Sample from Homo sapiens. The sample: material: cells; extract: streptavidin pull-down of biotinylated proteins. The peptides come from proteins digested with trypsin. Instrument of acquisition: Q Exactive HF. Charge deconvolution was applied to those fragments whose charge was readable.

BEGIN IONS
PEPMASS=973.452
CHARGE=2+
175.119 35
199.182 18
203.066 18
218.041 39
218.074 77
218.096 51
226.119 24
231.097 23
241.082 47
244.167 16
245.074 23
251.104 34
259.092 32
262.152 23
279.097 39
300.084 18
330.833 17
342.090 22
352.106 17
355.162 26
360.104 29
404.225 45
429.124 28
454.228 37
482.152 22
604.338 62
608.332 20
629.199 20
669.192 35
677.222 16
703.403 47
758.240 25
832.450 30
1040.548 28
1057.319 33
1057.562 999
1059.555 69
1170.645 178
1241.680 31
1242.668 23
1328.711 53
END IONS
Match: EEEDDSALPQEVSIAASR 99%
Molecular formula: C79H128N22O35 | Bond coverage: 11 of 17 | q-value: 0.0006 | From protein: E3 ubiquitin-protein ligase ZFP91 (ZFP91, Q96JP5) | Residues: 130-147 | Species: Homo sapiens | Order taken from the database: E3-D5, P9-Q10, S13-I14
Matched peaks: 175.12 y_1+ | 262.15 y_2+ | 404.23 y_4+ | 604.34 y_6+ | 703.40 y_7+ | 832.45 y_8+ | 1057.56 y_10+ | 1170.65 y_11+ | 1241.68 y_12+ | 1328.71 y_13+ | 259.09 b_2+ | 1040.55 y_10-NH3+ | 241.08 b_2-H2O+ | 758.24 b_7-H2O+ | 231.10 a_2+ | 203.07 DS internal | 226.12 PQ internal | 245.07 ED internal | 342.09 EDD-H2O internal | 355.16 PQE internal | 360.10 EDD internal | 454.23 PQEV internal